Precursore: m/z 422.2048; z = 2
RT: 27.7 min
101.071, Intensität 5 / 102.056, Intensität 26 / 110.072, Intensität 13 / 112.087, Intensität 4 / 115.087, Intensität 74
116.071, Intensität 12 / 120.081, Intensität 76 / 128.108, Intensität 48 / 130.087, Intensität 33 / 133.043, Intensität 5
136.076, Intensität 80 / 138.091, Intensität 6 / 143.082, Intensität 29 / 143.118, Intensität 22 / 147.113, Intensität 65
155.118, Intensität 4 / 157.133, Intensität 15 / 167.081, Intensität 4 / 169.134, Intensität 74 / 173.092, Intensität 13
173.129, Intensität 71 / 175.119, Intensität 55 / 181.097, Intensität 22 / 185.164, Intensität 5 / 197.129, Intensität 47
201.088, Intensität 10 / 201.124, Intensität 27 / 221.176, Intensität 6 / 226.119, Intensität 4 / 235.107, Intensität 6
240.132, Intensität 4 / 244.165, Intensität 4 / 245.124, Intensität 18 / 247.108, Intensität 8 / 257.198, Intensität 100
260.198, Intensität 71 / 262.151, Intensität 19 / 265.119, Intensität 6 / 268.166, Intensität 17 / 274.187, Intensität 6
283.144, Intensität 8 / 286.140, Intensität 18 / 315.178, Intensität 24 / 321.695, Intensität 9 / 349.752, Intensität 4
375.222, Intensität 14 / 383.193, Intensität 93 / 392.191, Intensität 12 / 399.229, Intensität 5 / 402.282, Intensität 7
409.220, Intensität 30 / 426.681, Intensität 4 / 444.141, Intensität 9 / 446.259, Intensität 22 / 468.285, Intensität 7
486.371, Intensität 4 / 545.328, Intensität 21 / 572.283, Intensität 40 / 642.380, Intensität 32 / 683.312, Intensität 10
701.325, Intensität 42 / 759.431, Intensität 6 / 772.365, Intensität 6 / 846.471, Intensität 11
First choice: AAEYFSR [confident]
Modifications: none; Molecular formula: C38H54N10O12; Mass error: +3.3 ppm; Matched intensity: 34%; Backbone bonds with an ion: 6 of 6; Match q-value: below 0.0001; Protein match: Tetratricopeptide repeat protein (HMPREF9195_00685, A0AA87NRW8)
Ions assigned: E immonium = 102.056 | R-NH3 immonium = 112.087 | a2 = 115.087 | F immonium = 120.081 | Y immonium = 136.076 | b2 = 143.082 | y1 = 175.119 | y2-NH3 = 245.124 | y2 = 262.151 | y3-NH3 = 392.191 | y3 = 409.220 | y4 = 572.283 | y5-H2O = 683.312 | y5 = 701.325 | y6 = 772.365

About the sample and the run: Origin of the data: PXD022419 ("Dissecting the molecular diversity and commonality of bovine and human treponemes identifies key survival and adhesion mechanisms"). The sample: material: cell pellet. The protease used was trypsin. The peptides were measured on Q Exactive.